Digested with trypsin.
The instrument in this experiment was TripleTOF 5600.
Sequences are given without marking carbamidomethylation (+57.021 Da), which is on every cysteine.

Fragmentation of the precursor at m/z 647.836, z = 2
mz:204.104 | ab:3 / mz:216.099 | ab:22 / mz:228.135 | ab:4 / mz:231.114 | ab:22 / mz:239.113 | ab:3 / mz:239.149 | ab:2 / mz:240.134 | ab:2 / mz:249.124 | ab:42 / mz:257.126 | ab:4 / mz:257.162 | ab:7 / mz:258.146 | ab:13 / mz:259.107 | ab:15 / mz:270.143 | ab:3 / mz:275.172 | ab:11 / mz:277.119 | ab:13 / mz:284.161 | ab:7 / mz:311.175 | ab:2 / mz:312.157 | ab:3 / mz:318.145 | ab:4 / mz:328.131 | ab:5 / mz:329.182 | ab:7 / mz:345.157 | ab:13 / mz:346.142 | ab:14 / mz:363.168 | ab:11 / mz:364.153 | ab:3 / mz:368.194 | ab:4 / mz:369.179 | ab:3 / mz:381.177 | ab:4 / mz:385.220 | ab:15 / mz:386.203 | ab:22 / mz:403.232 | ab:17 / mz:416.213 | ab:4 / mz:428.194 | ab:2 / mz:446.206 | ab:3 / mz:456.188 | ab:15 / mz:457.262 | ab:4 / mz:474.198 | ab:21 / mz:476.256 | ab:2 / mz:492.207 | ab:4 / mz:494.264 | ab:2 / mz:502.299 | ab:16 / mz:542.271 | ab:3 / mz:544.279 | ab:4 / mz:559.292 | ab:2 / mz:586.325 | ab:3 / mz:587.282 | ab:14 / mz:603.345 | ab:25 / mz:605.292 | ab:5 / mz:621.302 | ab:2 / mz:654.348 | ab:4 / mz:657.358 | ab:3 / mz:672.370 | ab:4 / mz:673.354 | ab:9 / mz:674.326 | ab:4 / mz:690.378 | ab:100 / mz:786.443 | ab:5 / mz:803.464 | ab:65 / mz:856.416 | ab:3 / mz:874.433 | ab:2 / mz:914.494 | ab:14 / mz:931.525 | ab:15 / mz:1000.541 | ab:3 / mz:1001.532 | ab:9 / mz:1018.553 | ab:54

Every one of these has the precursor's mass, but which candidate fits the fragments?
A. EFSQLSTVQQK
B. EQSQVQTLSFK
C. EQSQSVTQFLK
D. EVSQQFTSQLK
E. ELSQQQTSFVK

EFSQLSTVQQK (A). The counts of b and y ions that match are 12 for A, 0 for B, 0 for C, 0 for D and 0 for E.

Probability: 99%
Fragment matches: 690.38 [y6]; 803.46 [y7]; 1018.55 [y9]; 249.12 [a2]; 603.35 [y5]; 216.10 [int. SQ]; 386.20 [y3-NH3]; 474.20 [b4-H2O]; 403.23 [y3]; 502.30 [y4]; 385.22 [y3-H2O]; 931.53 [y8]; 259.11 [b2-H2O]; 587.28 [b5-H2O]; 914.49 [y8-NH3]; 346.14 [b3-H2O]; 345.16 [int. FSQ-H2O]; 258.15 [y2-NH3]; 277.12 [b2]; 363.17 [int. FSQ]; 275.17 [y2]; 1001.53 [y9-NH3]; 673.35 [y6-NH3]; 329.18 [int. SQL]; 257.16 [y2-H2O]; 605.29 [b5]; 786.44 [y7-NH3]; 672.37 [y6-H2O]; 416.21 [int. SQLS]; 228.14 [int. VQ]; 457.26 [y8-H2O 2+]; 492.21 [b4]; 257.13 [int. QQ]; 364.15 [b3]; 586.33 [y5-NH3]; 1000.54 [y9-H2O]; 874.43 [b8-H2O]